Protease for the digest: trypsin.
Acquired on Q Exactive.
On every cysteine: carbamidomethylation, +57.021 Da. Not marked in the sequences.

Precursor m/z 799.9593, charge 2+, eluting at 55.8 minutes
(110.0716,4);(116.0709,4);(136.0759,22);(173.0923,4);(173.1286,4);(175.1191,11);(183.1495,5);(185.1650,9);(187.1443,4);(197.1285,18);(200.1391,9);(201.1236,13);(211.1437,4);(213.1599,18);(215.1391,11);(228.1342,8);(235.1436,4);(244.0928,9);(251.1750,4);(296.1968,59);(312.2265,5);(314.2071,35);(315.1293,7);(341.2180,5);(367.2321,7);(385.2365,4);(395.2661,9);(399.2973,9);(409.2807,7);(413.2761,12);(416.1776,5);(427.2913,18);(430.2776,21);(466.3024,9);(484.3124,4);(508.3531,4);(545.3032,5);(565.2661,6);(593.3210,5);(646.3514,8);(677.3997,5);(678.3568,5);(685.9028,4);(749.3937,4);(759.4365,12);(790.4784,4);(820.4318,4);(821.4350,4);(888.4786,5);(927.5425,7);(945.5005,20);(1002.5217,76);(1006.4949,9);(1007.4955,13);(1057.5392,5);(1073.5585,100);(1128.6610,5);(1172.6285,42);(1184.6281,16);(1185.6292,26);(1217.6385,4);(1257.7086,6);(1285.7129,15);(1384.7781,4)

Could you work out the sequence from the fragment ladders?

Precursor neutral mass is 1597.904 Da (m/z 799.9593, charge state 2+).

Start at 19.018 (water plus a proton) and follow the y series from the C-terminus:
y1 175.1191: +156.1013 = R
y 430.2776: +255.1585 = a gap that may be R + V (this step gives no order)
y 545.3032: +115.0256 = D
y 646.3514: +101.0482 = T
y 759.4365: +113.0851 = L/I
y 888.4786: +129.0421 = E
y 945.5005: +57.0219 = G
y 1002.5217: +57.0212 = G
y 1073.5585: +71.0368 = A
y 1172.6285: +99.0700 = V
y 1285.7129: +113.0844 = L/I
y 1384.7781: +99.0652 = V
Remaining mass between the last y ion and MH+: 214.13 = a gap that may be L/I + T (this step gives no order)

b ladder, starting at 1.007 for a proton, read from the N-terminus:
b2 215.1391: +214.1318 = a gap that may be L/I + T (this step gives no order)
b3 314.2071: +99.0680 = V
b4 427.2913: +113.0842 = L/I

That gives [214.1318]VLVAGGELTD[255.1585]R; these steps do not settle the rest. Mass does not tell L from I, so L stands for either.

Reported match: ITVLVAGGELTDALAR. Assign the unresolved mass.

214.1318 = IT (calculated 214.132)
255.1585 = ALA (calculated 255.158)
Peptide mass: 1597.904 Da (calculated).

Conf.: near certain
Ions assigned:
175.1191 → y1
430.2776 → y4
545.3032 → y5
646.3514 → y6
759.4365 → y7
888.4786 → y8
945.5005 → y9
1002.5217 → y10
1073.5585 → y11
1172.6285 → y12
1285.7129 → y13
1384.7781 → y14
215.1391 → b2
314.2071 → b3
427.2913 → b4
197.1285 → b2-H2O
296.1968 → b3-H2O
409.2807 → b4-H2O
508.3531 → b5-H2O
187.1443 → a2
399.2973 → a4
173.1286 → int(TV-CO)
185.1650 → int(VL-CO)
201.1236 → int(TV)
213.1599 → int(VL)
228.1342 → int(VAG)
244.0928 → int(GGE)
312.2265 → int(VLV)
315.1293 → int(AGGE)
341.2180 → int(LVAG)
413.2761 → int(TVLV)